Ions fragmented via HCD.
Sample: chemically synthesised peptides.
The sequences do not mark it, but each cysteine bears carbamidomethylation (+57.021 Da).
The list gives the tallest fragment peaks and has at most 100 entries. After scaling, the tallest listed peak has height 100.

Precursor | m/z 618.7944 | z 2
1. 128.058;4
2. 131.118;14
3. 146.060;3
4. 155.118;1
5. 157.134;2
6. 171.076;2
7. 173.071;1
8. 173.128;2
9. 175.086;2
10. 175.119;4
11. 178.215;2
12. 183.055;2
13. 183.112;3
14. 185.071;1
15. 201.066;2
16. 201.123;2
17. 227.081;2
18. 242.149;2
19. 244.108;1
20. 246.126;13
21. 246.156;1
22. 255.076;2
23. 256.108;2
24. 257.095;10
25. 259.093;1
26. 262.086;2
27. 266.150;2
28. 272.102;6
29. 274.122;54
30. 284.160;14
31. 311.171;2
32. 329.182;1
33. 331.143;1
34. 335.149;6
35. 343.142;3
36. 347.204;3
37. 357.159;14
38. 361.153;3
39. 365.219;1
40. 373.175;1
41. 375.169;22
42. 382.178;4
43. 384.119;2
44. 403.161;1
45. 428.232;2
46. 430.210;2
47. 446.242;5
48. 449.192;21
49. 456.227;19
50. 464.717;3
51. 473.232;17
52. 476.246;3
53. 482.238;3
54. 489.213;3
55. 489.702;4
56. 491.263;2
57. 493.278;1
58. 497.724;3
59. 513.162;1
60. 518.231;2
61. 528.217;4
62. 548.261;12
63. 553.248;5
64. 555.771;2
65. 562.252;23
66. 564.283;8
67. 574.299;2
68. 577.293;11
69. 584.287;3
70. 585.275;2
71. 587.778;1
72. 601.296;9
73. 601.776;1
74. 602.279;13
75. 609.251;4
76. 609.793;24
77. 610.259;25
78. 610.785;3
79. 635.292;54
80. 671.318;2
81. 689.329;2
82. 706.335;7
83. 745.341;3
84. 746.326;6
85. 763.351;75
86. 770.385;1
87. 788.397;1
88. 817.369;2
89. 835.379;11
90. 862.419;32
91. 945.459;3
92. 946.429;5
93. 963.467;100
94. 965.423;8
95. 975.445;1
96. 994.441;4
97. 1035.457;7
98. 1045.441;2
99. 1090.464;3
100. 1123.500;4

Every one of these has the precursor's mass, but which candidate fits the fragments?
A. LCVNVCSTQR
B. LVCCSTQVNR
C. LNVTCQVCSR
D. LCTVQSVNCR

Candidate D, LCTVQSVNCR. Per candidate, the matched b and y ions number 8 for A, 3 for B, 4 for C and 16 for D.

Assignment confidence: confident, 99%
Peak identities:
ion	m/z
int(TV-28)	173.128
y1	175.119
int(TV-18)	183.112
int(TV)	201.123
a2	246.126
b2-18	256.108
int(CT)	262.086
b2	274.122
int(TVQ-18)	311.171
int(TVQ)	329.182
y2	335.149
int(CTV-18)	343.142
b3-18	357.159
int(CTV)	361.153
y6-18(2+)	373.175
b3	375.169
y6(2+)	382.178
y3	449.192
b4-18	456.227
y8-18(2+)	473.232
y8(2+)	482.238
int(CTVQ)	489.213
y4	548.261
y9-18(2+)	553.248
y9(2+)	562.252
b5-18	584.287
b5-17	585.275
precursor-18(2+)	609.793
y5	635.292
b6-18	671.318
b6	689.329
y6-18	745.341
y6-17	746.326
y6	763.351
b7-18	770.385
b7	788.397
y7	862.419
y8-18	945.459
y8	963.467
b9-17	1045.441
y9	1123.500